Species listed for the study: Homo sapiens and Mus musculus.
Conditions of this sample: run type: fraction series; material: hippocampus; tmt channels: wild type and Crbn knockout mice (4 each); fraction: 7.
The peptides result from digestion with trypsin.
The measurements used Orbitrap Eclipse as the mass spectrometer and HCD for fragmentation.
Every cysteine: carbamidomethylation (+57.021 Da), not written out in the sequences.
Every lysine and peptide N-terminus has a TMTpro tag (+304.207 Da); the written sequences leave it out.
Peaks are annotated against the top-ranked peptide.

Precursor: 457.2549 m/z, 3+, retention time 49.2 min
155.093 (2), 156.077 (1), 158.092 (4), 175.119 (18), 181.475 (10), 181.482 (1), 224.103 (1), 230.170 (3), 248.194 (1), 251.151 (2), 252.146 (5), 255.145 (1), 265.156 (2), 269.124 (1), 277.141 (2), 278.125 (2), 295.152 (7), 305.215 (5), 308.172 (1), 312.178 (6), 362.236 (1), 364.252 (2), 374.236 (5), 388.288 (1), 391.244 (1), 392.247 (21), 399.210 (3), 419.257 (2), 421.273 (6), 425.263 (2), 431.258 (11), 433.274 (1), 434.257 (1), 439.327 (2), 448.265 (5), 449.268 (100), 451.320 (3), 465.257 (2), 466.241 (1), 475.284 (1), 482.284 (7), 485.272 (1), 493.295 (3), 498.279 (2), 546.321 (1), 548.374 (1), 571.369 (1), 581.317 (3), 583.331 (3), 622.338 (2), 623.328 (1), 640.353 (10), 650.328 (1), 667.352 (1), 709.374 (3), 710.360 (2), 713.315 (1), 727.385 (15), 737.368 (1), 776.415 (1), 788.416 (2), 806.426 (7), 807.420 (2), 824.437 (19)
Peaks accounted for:
ion	m/z
b2	449.27
b1	392.25
y8	824.44
y1	175.12
y7	727.39
b2-H2O	431.26
y6	640.35
y2-NH3	295.15
y8-H2O	806.43
y4	482.28
a2	421.27
y2	312.18
tag ion	305.22
y1-NH3	158.09
y5	583.33
y7-H2O	709.37
a1	364.25
y3	425.26
y4-NH3	465.26
y6-H2O	622.34
y7-NH3	710.36
internal-LH	251.15
internal-GLH	308.17
b3	546.32
y6-NH3	623.33
Likeliest peptide: SGPPSGTGLHR (prob. 99%)
Formula: C52[13C]7H97N17[15N]2O18
Calculated mass: 1368.7435 Da
Precursor mass error: -0.4 ppm
Bond coverage: 10 of 10
Source protein: Phosphatidylethanolamine-binding protein 1 (Pebp1, P70296)
Observed mass: 1368.743 Da
Termini: one end was not made by the enzyme
Order not shown by the fragments: none